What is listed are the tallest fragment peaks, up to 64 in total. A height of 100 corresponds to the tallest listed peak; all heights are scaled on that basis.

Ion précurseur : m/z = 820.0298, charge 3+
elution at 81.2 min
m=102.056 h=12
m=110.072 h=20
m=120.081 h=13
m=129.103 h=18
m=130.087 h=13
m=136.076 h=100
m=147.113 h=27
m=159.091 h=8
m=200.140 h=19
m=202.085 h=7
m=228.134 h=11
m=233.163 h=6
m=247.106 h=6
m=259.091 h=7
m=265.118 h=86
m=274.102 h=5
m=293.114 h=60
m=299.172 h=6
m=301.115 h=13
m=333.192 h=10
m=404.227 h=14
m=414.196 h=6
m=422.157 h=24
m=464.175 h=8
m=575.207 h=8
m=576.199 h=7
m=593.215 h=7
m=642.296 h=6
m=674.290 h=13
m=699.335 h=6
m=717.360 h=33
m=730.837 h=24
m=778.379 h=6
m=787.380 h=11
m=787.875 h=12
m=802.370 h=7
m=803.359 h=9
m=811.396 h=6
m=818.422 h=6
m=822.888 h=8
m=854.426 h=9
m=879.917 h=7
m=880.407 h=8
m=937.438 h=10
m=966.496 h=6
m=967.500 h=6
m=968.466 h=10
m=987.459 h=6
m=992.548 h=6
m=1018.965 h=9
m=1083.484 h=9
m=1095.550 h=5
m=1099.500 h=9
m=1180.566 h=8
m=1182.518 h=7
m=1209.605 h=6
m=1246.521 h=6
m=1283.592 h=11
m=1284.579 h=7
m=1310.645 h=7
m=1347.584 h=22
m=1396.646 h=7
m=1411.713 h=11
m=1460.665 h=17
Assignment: YEEYDNAIITM[Oxidation]MNHPTDAWK - probable, 95%; alternatively YEEYDNAIITMM[Oxidation]NHPTDAWK - outside chance, 5%
The peaks do not settle the modification site.
Mods: oxidation on M11; Chemical formula: C108H156N26O36S2; Precursor error: +2.4 ppm
Assigned peaks (first sequence): {"immonium Y": 136.076, "a2": 265.118, "b2": 293.114, "y6": 717.360, "y1": 147.113, "y12²⁺": 730.837, "b3": 422.157, "y11": 1347.584, "immonium H": 110.072, "y1-H2O": 129.103, "y12": 1460.665, "y3": 404.227, "y1-NH3": 130.087, "y11²⁺": 674.290, "int. DNA": 301.115, "y13²⁺+i": 787.875, "immonium E": 102.056, "y11-CH4SO": 1283.592, "y13²⁺": 787.380, "y2": 333.192, "y8": 968.466, "y16²⁺": 937.438, "y17²⁺": 1018.965, "y7": 854.426, "y9": 1099.500, "y18²⁺": 1083.484, "immonium W": 159.091, "int. YDNA": 464.175, "int. EE": 259.091, "y15²⁺": 879.917, "int. DNAI": 414.196, "y11-CH4SO²⁺": 642.296, "y10": 1246.521, "int. NAI": 299.172, "y13-H2O²⁺": 778.379}

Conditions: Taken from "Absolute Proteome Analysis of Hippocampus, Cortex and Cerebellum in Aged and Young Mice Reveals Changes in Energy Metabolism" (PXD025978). Origin (species): Mus musculus. Conditions of this sample: strain: C57BL/10J; extract: SDS lysate, MED FASP LysC and trypsin digest. Peptides were produced with trypsin as the protease. Mass spectrometer Q Exactive HF, fragmentation HCD.